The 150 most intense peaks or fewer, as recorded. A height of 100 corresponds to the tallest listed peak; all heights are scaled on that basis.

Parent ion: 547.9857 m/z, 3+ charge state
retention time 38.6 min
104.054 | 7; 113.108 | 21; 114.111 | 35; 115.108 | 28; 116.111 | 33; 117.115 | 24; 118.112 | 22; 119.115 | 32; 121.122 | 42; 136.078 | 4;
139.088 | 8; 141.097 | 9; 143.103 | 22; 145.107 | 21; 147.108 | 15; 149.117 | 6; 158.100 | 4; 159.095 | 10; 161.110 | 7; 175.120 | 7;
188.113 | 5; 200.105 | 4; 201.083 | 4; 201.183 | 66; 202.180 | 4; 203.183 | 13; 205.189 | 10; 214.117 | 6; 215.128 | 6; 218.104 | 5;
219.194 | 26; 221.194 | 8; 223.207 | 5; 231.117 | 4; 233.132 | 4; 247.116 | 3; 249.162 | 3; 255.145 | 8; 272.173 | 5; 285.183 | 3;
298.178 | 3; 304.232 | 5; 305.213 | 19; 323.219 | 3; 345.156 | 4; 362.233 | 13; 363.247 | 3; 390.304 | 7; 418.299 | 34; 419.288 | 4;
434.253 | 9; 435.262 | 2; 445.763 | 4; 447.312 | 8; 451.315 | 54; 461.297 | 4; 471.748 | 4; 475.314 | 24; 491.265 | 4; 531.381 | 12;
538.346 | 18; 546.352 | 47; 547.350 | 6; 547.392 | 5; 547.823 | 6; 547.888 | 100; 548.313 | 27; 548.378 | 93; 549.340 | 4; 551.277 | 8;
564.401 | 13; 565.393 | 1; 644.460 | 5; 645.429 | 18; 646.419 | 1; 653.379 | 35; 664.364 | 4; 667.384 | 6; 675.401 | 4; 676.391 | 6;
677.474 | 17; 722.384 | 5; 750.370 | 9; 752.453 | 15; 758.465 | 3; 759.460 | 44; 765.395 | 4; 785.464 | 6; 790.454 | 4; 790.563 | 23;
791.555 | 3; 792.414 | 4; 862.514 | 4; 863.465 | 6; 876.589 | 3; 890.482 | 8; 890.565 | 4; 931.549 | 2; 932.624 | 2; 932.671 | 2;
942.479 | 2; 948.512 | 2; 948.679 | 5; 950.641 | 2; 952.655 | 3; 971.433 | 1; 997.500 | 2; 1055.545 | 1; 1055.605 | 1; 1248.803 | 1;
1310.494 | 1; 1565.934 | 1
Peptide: [iTRAQ8plex]-GLAVNMVDSK[iTRAQ8plex] - 0.99
Chemical formula: C57[13C]14H124N18[15N]2O21S | Theoretical neutral mass: 1640.9381 Da | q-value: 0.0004 | Precursor neutral mass: 1640.935 Da
Peak assignments: 451.315 y1, 546.352 b3, 759.460 b5, 121.122 reporter, 653.379 y3, 114.111 reporter, 116.111 reporter, 119.115 reporter, 115.108 reporter, 117.115 reporter, 475.314 b2, 118.112 reporter, 113.108 reporter, 305.213 tag ion, 645.429 b4, 538.346 y2, 752.453 y4, 362.233 b1, 447.312 a2, 104.054 immonium M, 547.350 b3 13C, 345.156 int(VNM)

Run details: Sample origin: Homo sapiens. The study examines how the proteome of the human lung adenocarcinoma cell line Calu-3 changes on SARS-CoV-2 infection. Infection was done with and without calpeptin, a cysteine protease inhibitor that acts on the viral protease Mpro and on host cathepsin L and calpain. Each sample was fractionated, apparently by cation exchange, and the fractions were analysed by LC-MS/MS. The peptides result from digestion with trypsin. Source instrument: TripleTOF 5600.